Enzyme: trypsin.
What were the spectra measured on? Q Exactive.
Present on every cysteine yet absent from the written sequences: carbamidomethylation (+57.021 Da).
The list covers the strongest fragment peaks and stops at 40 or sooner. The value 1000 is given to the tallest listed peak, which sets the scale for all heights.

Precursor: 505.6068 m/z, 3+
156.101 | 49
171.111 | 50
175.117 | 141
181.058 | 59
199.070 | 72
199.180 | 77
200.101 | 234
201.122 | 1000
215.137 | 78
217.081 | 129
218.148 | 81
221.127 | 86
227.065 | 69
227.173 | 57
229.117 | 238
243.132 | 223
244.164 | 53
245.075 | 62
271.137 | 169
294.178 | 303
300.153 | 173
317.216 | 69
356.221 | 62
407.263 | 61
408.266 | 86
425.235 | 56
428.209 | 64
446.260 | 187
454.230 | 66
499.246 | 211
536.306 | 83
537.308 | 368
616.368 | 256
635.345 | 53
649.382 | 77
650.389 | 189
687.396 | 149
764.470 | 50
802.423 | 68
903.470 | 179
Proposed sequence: DIAQAITDAGIEVAK
Match probability: 99%
Mods: none | Calculated monoisotopic mass: 1513.7988 Da | Precursor mass error: -0.1 ppm | Intensity explained: 63% | Order taken from the database: D1-I2, G10-I11, A14-K15
Ions assigned:
156.101 | 49 unassigned
171.111 | 50 internal GI
175.117 | 141 unassigned
181.058 | 59 unassigned
199.070 | 72 internal TD-H2O
199.180 | 77 unassigned
200.101 | 234 internal AQ
201.122 | 1000 a(2)
215.137 | 78 internal IT
217.081 | 129 internal TD
218.148 | 81 y(2)
221.127 | 86 unassigned
227.065 | 69 unassigned
227.173 | 57 unassigned
229.117 | 238 b(2)
243.132 | 223 internal IE
244.164 | 53 unassigned
245.075 | 62 unassigned
271.137 | 169 internal AQA
294.178 | 303 unassigned
300.153 | 173 b(3)
317.216 | 69 y(3)
356.221 | 62 unassigned
407.263 | 61 unassigned
408.266 | 86 unassigned
425.235 | 56 unassigned
428.209 | 64 b(4)
446.260 | 187 y(4)
454.230 | 66 unassigned
499.246 | 211 b(5)
536.306 | 83 unassigned
537.308 | 368 unassigned
616.368 | 256 y(6)
635.345 | 53 unassigned
649.382 | 77 unassigned
650.389 | 189 unassigned
687.396 | 149 y(7)
764.470 | 50 unassigned
802.423 | 68 y(8)
903.470 | 179 y(9)